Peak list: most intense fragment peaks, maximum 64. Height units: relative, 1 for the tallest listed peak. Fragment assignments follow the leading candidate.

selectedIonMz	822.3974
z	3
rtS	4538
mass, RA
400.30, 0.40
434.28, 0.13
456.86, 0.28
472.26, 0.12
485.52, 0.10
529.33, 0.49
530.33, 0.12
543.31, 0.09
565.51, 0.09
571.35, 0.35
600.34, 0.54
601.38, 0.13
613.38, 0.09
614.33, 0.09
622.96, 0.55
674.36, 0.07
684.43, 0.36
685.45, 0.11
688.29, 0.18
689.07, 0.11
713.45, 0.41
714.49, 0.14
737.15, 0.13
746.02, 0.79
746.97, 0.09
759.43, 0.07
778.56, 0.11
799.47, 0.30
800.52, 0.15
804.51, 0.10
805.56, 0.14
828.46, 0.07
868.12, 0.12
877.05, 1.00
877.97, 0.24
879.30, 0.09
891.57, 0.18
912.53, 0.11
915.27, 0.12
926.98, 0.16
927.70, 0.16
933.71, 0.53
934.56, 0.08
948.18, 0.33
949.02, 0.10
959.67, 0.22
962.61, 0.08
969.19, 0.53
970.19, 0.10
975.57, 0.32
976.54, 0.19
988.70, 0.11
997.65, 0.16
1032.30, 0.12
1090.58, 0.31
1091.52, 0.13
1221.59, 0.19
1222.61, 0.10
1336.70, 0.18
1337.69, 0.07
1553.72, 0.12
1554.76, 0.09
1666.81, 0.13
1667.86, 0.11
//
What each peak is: y4 = 472.26; y5 +G = 529.33; y6 +A = 600.34; y7 +I = 713.45; y8 +D = 828.46; y9 +F = 975.57; y10 +D = 1090.58; y11 +M = 1221.59; y12 +D = 1336.70; y14 +GC[+57.0215] = 1553.72; y15 +L = 1666.81; y16++ +N[+0.9840] = 891.57; y17++ +I = 948.18; b1 +[+304.2071]-E = 434.28; b2 +H = 571.35; b3 +I = 684.43; b4 +N[+0.9840] = 799.47; b4++ = 400.30; b5 +L = 912.53; b5++ = 456.86; b6++ +G = 485.52; b7++ +C[+57.0215] = 565.51; b8++ +D = 622.96; b9++ +M = 688.29; b10++ +D = 746.02; b12++ +FD = 877.05; b13++ +I = 933.71; b14++ +A = 969.19; b15++ +G = 997.65; b12-H2O++ = 868.12; b15-H2O++ = 988.70; a2 = 543.31; y5 13C = 530.33; y6 13C = 601.38; b3 13C = 685.45; y7 13C = 714.49; b4 13C = 800.52; y9 13C = 976.54; y10 13C = 1091.52; y11 13C = 1222.61; y12 13C = 1337.69; y14 13C = 1554.76; y15 13C = 1667.86
Possible peptides: {"[+304.2071]-EHIN[+0.9840]LGC[+57.0215]DMDFDIAGPSIR": "95%"}
Modifications: a TMTpro tag on the N-terminus, deamidation on N4 and carbamidomethylation on C7
Chemical formula: C99[13C]7H166N26[15N]2O35S2
Precursor mass error: +0.7 ppm
Organism: Homo sapiens

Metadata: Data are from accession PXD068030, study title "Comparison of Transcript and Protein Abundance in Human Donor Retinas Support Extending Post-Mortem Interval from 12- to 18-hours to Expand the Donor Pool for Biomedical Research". Biological source: Homo sapiens. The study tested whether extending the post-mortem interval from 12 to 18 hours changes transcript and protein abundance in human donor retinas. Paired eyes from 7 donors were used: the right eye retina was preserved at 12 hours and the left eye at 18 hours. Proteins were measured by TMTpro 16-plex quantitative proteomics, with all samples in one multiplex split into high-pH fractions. Recorded for this sample: material: retina (macular punch inferior to fovea); mixed in multiplex: post-mortem interval 12 h and 18 h, 7 donors; fraction: high pH fraction 21% acetonitrile. Proteins were subjected to digestion with trypsin. The fragmentation method was CID, and the measurements were made on Orbitrap Eclipse. Expect fragment mass errors of up to 0.5 m/z.